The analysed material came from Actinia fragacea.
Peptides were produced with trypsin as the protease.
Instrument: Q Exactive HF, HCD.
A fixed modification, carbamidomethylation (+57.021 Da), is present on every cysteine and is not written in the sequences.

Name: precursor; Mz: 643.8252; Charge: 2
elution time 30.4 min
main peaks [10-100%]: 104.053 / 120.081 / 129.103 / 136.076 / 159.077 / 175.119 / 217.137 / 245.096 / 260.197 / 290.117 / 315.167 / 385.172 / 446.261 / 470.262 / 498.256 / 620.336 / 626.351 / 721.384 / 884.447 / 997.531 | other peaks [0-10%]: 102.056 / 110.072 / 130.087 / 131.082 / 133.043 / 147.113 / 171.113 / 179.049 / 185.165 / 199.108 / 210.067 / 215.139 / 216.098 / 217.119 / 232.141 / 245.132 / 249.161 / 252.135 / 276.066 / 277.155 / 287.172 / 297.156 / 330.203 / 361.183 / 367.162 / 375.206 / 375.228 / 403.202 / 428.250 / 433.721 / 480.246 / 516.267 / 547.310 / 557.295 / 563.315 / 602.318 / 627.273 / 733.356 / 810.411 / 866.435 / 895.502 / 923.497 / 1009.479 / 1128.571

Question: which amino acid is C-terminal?
Arginine (R)

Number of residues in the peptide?
The peptide is 12 residues long.

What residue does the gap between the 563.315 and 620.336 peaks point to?
A difference of 57.021 is observed; it matches glycine (G), residue mass 57.021.

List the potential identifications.
#1 SAMIYTGSTTVR	0.99

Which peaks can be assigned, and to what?
immonium M at 104.053, a2 at 131.082, immonium Y at 136.076, b2 at 159.077, y1 at 175.119, int. MI-CO at 217.137, int. MI at 245.132, int. IY-CO at 249.161, int. IY at 277.155, b3 at 290.117, a4 at 375.206, b4 at 403.202, y8-H2O^2 at 433.721, y5 at 563.315, y6 at 620.336, y7 at 721.384, y8-H2O at 866.435, y8 at 884.447, y9 at 997.531, y10 at 1128.571

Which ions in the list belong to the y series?
y1, y5, y6, y7, y8, y9 and y10.